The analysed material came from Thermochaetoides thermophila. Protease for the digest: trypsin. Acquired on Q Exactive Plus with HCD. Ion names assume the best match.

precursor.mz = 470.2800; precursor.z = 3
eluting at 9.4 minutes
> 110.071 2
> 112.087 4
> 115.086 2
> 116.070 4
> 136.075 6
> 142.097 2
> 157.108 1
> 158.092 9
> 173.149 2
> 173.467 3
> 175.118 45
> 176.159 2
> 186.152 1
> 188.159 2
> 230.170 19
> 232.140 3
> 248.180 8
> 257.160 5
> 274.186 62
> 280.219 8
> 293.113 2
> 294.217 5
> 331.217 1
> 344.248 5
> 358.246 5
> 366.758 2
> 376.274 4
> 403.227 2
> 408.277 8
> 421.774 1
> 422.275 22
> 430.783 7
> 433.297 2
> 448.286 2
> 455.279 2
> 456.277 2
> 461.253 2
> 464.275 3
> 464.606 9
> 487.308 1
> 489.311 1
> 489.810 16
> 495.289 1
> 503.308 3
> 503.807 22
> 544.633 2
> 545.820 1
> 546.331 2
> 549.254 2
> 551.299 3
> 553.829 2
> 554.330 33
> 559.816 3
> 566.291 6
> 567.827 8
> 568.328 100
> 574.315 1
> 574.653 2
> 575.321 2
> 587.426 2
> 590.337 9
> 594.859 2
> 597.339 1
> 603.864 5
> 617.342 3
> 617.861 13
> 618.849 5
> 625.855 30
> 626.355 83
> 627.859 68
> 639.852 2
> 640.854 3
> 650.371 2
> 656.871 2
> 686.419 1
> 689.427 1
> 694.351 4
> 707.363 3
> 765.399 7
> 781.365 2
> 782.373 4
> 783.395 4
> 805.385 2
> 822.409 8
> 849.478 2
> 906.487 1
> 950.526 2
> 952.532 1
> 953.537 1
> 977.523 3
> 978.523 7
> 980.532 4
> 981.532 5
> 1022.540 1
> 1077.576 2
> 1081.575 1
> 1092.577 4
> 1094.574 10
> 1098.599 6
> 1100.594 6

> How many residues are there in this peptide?
7 residues long.

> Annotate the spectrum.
[(568.328, "b5^2"), (274.186, "y2"), (175.118, "y1"), (503.807, "b4^2"), (422.275, "b3^2"), (230.170, "tag ion"), (617.861, "b6^2"), (158.092, "y1-NH3"), (464.606, "p-NH3^3"), (822.409, "y6"), (136.075, "imm Y"), (566.291, "y4"), (257.160, "y2-NH3"), (358.246, "b2^2"), (294.217, "b1^2"), (694.351, "y5"), (112.087, "imm R-NH3"), (559.816, "b5-NH3^2"), (464.275, "p-H2O^3"), (403.227, "y3"), (805.385, "y6-NH3"), (587.426, "b1"), (293.113, "internal-YE"), (495.289, "b4-NH3^2"), (157.108, "y1-H2O")]

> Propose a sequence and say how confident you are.
(tmt)-K(tmt)QQYEVR (99%)

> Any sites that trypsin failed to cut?
Count: 1. Location: after K1.

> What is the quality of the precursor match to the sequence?
With a calculated m/z of 470.2819, the error comes to -4.1 ppm.